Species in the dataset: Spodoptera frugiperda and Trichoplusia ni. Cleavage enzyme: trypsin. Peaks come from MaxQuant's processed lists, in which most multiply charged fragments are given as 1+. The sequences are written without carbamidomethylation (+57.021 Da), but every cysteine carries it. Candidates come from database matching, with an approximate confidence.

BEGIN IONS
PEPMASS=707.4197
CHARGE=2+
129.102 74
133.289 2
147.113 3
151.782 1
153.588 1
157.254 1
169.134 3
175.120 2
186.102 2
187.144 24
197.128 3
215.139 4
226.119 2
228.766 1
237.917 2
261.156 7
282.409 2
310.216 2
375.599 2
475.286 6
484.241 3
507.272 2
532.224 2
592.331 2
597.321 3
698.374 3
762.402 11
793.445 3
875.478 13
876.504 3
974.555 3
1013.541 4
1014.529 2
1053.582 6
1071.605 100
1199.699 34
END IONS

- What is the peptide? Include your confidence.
  #1 TIKPVLSAETLNK, confident

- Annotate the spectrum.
  129.102,y1-H2O
147.113,y1
187.144,a2
197.128,b2-H2O
215.139,b2
261.156,y2
475.286,y4
597.321,int. PVLSAE
762.402,y7
875.478,y8
974.555,y9
1053.582,y10-H2O
1071.605,y10
1199.699,y11

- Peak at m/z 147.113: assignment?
  m/z: 147.113 | Ion: y1 | Description: the last residue (K), charge 1+

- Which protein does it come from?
  Inner centromere protein A isoform X1 (LOC113502905, A0A7E5WIE1, Trichoplusia ni), residues 543 to 555.

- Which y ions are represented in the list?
  y1, y2, y4, y7, y8, y9, y10 and y11.